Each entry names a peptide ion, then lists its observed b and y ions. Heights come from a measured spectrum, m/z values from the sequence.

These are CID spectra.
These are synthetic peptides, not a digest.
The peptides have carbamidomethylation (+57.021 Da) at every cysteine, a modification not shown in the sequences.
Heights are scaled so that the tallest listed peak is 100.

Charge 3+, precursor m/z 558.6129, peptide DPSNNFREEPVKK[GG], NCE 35
-----
195.1290 3.3 (y2^2)
213.0870 8.7 (b2)
261.1557 5.4 (y1)
293.1896 7.6 (y4^2)
300.1190 5.4 (b3)
389.2507 3.3 (y2)
414.1619 3.3 (b4)
416.1908 5.4 (b7^2)
422.2322 4.3 (y6^2)
480.7121 7.6 (b8^2)
488.3191 14.1 (y3)
500.2827 17.4 (y7^2)
528.2049 15.2 (b5)
545.2334 32.6 (b9^2)
573.8170 18.5 (y8^2)
585.3719 37.0 (y4)
593.7598 2.2 (b10^2)
630.8384 23.9 (y9^2)
643.2940 1.1 (b11^2)
675.2733 3.3 (b6)
687.8599 43.5 (y10^2)
707.3415 5.4 (b12^2)
714.4145 6.5 (y5)
731.3759 100.0 (y11^2)
779.9023 3.3 (y12^2)
831.3744 2.2 (b7)
843.4570 3.3 (y6)
1089.4596 2.2 (b9)
-----

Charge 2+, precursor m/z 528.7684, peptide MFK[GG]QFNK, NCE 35
-----
261.1557 17.0 (y2)
268.6450 1.0 (y4^2)
279.1162 9.0 (b2)
389.7140 21.0 (y5^2)
398.6942 6.0 (b5^2)
408.2242 100.0 (y3)
455.7156 10.0 (b6^2)
463.2481 53.0 (y6^2)
521.2541 29.0 (b3)
536.2827 13.0 (y4)
649.3126 8.0 (b4)
778.4206 71.0 (y5)
796.3810 15.0 (b5)
910.4240 14.0 (b6)
925.4890 16.0 (y6)
-----

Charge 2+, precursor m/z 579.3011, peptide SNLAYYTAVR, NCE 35
-----
175.1190 3.0 (y1)
202.0822 20.0 (b2)
274.1874 10.0 (y2)
315.1663 33.0 (b3)
345.2245 12.0 (y3)
386.2034 32.0 (b4)
386.7030 4.0 (y6^2)
446.2722 23.0 (y4)
478.7636 7.0 (y8^2)
549.2667 30.0 (b5)
609.3355 70.0 (y5)
712.3301 10.0 (b6)
772.3988 100.0 (y6)
813.3777 6.0 (b7)
843.4359 73.0 (y7)
884.4149 7.0 (b8)
956.5200 23.0 (y8)
983.4833 8.0 (b9)
-----

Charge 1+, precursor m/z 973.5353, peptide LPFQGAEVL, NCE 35
-----
486.2711 11.0 (b4)
543.2925 4.0 (b5)
614.3297 11.0 (b6)
616.3301 9.0 (y6)
743.3723 47.0 (b7)
763.3985 6.0 (y7)
842.4407 100.0 (b8)
860.4512 10.0 (y8)
-----

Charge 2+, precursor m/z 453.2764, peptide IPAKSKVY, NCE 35
-----
182.0812 6.0 (y1)
211.1441 3.0 (b2)
281.1496 3.0 (y2)
282.1812 1.0 (b3)
348.2080 4.0 (y6^2)
362.7394 9.0 (b7^2)
396.7343 100.0 (y7^2)
410.2762 2.0 (b4)
496.2766 3.0 (y4)
497.3082 1.0 (b5)
624.3715 3.0 (y5)
625.4032 6.0 (b6)
695.4086 10.0 (y6)
724.4716 6.0 (b7)
792.4614 8.0 (y7)
-----

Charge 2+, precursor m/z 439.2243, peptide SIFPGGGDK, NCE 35
-----
147.1128 4.0 (y1)
201.1234 38.0 (b2)
217.1057 2.0 (y5^2)
262.1397 4.0 (y2)
265.6321 1.0 (y6^2)
339.1663 26.0 (y7^2)
348.1918 20.0 (b3)
376.1827 2.0 (y4)
433.2041 6.0 (y5)
530.2569 31.0 (y6)
559.2875 3.0 (b6)
616.3090 3.0 (b7)
677.3253 100.0 (y7)
731.3359 7.0 (b8)
-----

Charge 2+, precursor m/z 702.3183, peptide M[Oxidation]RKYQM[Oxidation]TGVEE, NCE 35
-----
277.1030 4.0 (y2)
304.1438 3.0 (b2)
376.1714 1.0 (y3)
432.2387 7.0 (b3)
433.1929 4.0 (y4)
435.7017 2.0 (b6^2)
486.2255 4.0 (b7^2)
514.7363 6.0 (b8^2)
534.2406 8.0 (y5)
550.7501 19.0 (y9^2)
564.2704 43.0 (b9^2)
595.3021 11.0 (b4)
628.7917 100.0 (b10^2)
681.2760 7.0 (y6)
723.3607 13.0 (b5)
809.3345 5.0 (y7)
870.3961 15.0 (b6)
971.4437 6.0 (b7)
972.3979 6.0 (y8)
1028.4652 4.0 (b8)
1100.4928 5.0 (y9)
1127.5336 10.0 (b9)
-----

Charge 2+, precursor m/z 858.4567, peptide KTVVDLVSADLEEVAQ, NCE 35
-----
317.1819 3.0 (y3)
428.2867 6.0 (b4)
446.2245 5.0 (y4)
543.3137 7.0 (b5)
575.2672 5.0 (y5)
635.8481 3.0 (b12^2)
656.3978 19.0 (b6)
688.3512 8.0 (y6)
700.3694 24.0 (b13^2)
749.9036 17.0 (b14^2)
755.4662 100.0 (b7)
785.4222 31.0 (b15^2)
803.3781 20.0 (y7)
842.4982 14.0 (b8)
874.4153 4.0 (y8)
913.5353 38.0 (b9)
961.4473 62.0 (y9)
1028.5623 17.0 (b10)
1060.5157 12.0 (y10)
1141.6464 12.0 (b11)
1173.5997 5.0 (y11)
1270.6890 14.0 (b12)
1288.6267 6.0 (y12)
1387.6951 2.0 (y13)
1399.7314 16.0 (b13)
1486.7635 1.0 (y14)
1498.7999 57.0 (b14)
1569.8370 31.0 (b15)
-----

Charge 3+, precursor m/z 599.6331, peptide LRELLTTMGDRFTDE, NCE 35
-----
263.0874 11.0 (y2)
364.1351 6.0 (y3)
391.6694 1.0 (y6^2)
399.2350 1.0 (b3)
414.2529 5.0 (b7^2)
420.1801 4.0 (y7^2)
479.7731 18.0 (b8^2)
485.7004 8.0 (y8^2)
508.2839 8.0 (b9^2)
511.2035 11.0 (y4)
512.3191 8.0 (b4)
536.2242 10.0 (y9^2)
565.7974 4.0 (b10^2)
586.7480 2.0 (y10^2)
625.4032 4.0 (b5)
643.8479 14.0 (b11^2)
667.3046 5.0 (y5)
717.3821 17.0 (b12^2)
726.4509 6.0 (b6)
764.3534 2.0 (y13^2)
767.9059 100.0 (b13^2)
782.3315 7.0 (y6)
825.4194 74.0 (b14^2)
827.4985 10.0 (b7)
839.3530 29.0 (y7)
958.5390 2.0 (b8)
970.3935 4.0 (y8)
1071.4412 2.0 (y9)
-----

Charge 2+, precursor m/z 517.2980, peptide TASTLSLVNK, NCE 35
-----
173.0921 22.2 (b2)
260.1241 6.7 (b3)
261.1557 14.4 (y2)
360.2242 11.1 (y3)
361.1718 4.4 (b4)
431.2556 12.2 (y8^2)
466.7742 2.2 (y9^2)
473.3082 12.2 (y4)
474.2558 18.9 (b5)
560.3402 54.4 (y5)
561.2878 16.7 (b6)
673.4243 24.4 (y6)
674.3719 12.2 (b7)
773.4404 8.9 (b8)
774.4720 21.1 (y7)
861.5040 100.0 (y8)
887.4833 3.3 (b9)
-----

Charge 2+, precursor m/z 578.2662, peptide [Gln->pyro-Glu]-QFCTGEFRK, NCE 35
-----
259.1077 9.0 (b2)
303.2139 9.0 (y2)
318.6768 1.0 (y5^2)
369.2007 8.0 (y6^2)
419.1384 51.0 (b3)
449.2160 38.0 (y7^2)
450.2823 72.0 (y3)
505.2134 4.0 (b8^2)
520.1860 7.0 (b4)
522.7502 5.0 (y8^2)
636.3464 100.0 (y5)
706.2501 6.0 (b6)
737.3940 69.0 (y6)
853.3185 2.0 (b7)
897.4247 5.0 (y7)
1009.4196 24.0 (b8)
-----